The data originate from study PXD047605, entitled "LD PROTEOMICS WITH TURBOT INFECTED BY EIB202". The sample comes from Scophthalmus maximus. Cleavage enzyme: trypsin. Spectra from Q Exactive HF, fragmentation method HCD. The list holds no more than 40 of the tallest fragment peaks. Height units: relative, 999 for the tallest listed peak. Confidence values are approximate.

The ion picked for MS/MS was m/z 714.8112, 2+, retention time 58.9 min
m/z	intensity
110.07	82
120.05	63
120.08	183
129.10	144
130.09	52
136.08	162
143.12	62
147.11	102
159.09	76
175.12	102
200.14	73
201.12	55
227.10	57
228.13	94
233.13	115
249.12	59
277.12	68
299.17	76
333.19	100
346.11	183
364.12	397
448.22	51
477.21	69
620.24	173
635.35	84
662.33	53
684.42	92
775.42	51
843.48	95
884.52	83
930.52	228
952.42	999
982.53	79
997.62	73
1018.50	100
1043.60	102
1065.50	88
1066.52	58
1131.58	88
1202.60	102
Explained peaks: y1 (147.11), y2 (333.19), y3 (448.22), y7 (952.42), y8 (1065.50), b3 (364.12), y1-H2O (129.10), y1-NH3 (130.09), b3-H2O (346.11), internal EF-CO (249.12), internal EF (277.12), internal PMEFD (620.24), imm(F) (120.08), imm(W) (159.09)
Suggested sequence: DTM[Oxidation]IPMEFDWK
How sure: 0.99
Mods: oxidation on M3
Formula: C64H93N13O20S2
Theoretical neutral mass: 1427.6101 Da
Mass error: -1.6 ppm
Matched intensity: 54%
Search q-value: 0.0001
Measured neutral mass: 1427.608 Da